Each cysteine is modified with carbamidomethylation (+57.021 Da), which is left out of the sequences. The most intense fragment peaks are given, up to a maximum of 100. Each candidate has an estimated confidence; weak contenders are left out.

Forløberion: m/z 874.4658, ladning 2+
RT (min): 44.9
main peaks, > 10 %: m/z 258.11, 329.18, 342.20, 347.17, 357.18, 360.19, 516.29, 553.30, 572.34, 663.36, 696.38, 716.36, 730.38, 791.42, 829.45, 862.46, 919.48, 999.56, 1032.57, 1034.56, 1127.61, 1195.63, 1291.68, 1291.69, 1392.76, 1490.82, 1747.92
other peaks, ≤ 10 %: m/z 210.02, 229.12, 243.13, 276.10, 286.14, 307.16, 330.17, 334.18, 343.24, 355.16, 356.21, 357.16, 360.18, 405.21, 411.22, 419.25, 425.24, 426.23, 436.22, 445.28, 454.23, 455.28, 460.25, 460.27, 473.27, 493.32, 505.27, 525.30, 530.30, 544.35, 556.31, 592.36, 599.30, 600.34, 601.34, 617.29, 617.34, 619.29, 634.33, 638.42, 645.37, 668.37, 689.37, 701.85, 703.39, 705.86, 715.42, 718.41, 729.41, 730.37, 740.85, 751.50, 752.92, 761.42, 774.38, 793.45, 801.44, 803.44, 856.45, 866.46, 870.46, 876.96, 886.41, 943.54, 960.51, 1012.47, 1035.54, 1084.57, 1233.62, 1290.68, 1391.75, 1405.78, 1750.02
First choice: AGEVPVYLGAQFPLMR (prob. 0.99)
Modifications: none; Formula: C81H126N20O21S; Calculated monoisotopic mass: 1746.9127 Da; Share of listed intensity explained: 52%; Cleavages seen: 11 of 15; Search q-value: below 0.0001; Source protein: Inosine-uridine nucleoside N-ribohydrolase (CCNA_02005, A0A0H3C7Y5); Residues: 57-72; Organism: Caulobacter vibrioides; Stretches of unproven order: A1-E3, L14-R16
Fragment assignments:
* 1747.92 = precursor
* 329.18 = a(4)
* 258.11 = b(3)
* 1195.63 = y(10)
* 696.38 = y(12)++
* 357.18 = b(4)
* 919.48 = y(8)
* 516.29 = y(4)
* 829.45 = b(8)
* 716.36 = b(7)
* 553.30 = b(6)
* 862.46 = y(7)
* 360.19 = internal-PVY
* 663.36 = y(5)
* 1032.57 = y(9)
* 791.42 = y(6)
* 1490.82 = y(13)
* 1391.75 = y(12)
* 473.27 = internal-PVYL
* 286.14 = internal-GEV
* 460.25 = y(8)++
* 405.21 = internal-YLGA
* 454.23 = b(5)
* 525.30 = a(6)
* 801.44 = y(14)-H2O++
* 530.30 = internal-PVYLG
* 334.18 = internal-YLG
* 425.24 = internal-EVPV
* 426.23 = a(5)
* 436.22 = b(5)-H2O
* 419.25 = y(3)
Likely co-fragmented peptide: ELVIYQGLNAALLDGR (2+), giving b(3) 342.20, y(3) 347.17, b(4) 455.28, y(10) 999.56, y(11) 1127.61, y(12) 1290.68

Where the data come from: Sampled organism(s): Caulobacter vibrioides NA1000. Recorded for this sample: strain: NA1000; material: whole cells. Enzymatic digestion was performed using trypsin. MS/MS acquired on timsTOF Pro.